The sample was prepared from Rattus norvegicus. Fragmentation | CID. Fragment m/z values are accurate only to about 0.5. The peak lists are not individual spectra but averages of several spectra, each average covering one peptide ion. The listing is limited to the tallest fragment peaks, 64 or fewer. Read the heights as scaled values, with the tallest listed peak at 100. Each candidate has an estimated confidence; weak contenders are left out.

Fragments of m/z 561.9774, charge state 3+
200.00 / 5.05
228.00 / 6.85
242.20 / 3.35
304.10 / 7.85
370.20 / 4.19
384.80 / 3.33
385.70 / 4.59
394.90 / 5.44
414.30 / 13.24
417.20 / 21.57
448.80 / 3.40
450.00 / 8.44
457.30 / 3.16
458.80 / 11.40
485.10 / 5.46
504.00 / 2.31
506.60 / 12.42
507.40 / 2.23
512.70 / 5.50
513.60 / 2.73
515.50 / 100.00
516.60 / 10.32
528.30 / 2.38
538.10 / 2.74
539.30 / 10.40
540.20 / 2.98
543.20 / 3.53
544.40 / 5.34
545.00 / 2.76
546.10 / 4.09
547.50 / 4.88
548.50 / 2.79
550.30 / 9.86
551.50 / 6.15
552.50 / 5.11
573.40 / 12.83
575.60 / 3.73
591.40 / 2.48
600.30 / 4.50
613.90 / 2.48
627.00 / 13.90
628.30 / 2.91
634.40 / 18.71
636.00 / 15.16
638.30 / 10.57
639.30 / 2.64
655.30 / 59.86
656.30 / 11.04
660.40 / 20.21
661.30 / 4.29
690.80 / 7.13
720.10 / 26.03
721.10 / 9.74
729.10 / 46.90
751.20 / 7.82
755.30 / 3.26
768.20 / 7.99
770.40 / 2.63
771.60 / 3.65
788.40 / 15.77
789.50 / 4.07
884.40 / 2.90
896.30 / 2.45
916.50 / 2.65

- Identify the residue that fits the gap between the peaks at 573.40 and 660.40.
  They sit 87.00 apart, and that matches serine (S) (residue mass 87.03).

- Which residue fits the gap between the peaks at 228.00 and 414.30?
  The distance between the peaks is 186.30, which fits the residue mass of tryptophan (W), 186.08.

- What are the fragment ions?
  y2 +ER 304.10
y3 +L 417.20
y5 +GV 573.40
y6 +S 660.40
y7 +Q 788.40
y7++ 394.90
y8 +Q 916.50
y8++ 458.80
y9++ +L 515.50
y11++ +AV 600.30
y12++ +A 636.00
y13++ +W 729.10
b2 +NL 228.00
b3 +W 414.30
b4 +A 485.10
b6 +AV 655.30
b12++ 634.40
y12-H2O++ 627.00
y13-H2O++ 720.10
b5-NH3 539.30
b6-NH3 638.30
b5-NH3 isotope 540.20
b6-NH3 isotope 639.30
b6 isotope 656.30
y6 isotope 661.30
y7 isotope 789.50

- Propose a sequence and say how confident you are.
  NLWAAVLQQSGVLER - 0.99